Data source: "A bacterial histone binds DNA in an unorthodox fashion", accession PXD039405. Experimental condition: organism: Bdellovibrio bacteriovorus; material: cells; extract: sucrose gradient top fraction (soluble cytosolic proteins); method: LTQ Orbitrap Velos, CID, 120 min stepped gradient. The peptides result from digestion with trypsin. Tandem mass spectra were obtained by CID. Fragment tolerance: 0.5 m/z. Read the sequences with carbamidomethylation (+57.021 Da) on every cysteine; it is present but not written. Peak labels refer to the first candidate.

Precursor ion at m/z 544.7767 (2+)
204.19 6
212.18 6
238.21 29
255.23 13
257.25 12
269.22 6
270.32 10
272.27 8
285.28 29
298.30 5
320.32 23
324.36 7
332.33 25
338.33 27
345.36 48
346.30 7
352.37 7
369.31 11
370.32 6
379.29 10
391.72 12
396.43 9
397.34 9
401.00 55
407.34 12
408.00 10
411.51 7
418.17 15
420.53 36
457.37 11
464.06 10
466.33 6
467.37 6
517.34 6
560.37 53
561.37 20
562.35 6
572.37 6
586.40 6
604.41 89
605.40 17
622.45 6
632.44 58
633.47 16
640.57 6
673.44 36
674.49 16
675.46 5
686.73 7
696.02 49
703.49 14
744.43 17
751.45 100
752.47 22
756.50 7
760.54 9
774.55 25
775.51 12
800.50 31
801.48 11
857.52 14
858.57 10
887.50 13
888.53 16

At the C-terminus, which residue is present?
Arginine, i.e. R.

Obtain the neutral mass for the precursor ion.
Result 1087.539 Da; calc: (m/z − 1.00728) × 2.

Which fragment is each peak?
320.32 b3-H2O, 338.33 b3, 345.36 y3, 457.37 a4, 517.34 y5, 572.37 b5, 586.40 y6-H2O, 604.41 y6, 605.40 y6 M+1, 744.43 b7, 751.45 y7, 752.47 y7 M+1, 857.52 b8, 888.53 y8

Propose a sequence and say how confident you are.
SIHFSGDLGR
Estimated confidence: 0.99

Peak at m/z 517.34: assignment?
The peak at m/z 517.34 is assigned to y5, which represents the last 5 residues (GDLGR), charge 1+.

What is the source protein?
Predicted exonuclease of the beta-lactamase family (Bd2036, Q6MLH4, Bdellovibrio bacteriovorus), residues 175 to 184.

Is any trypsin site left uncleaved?
Missed cleavages: none.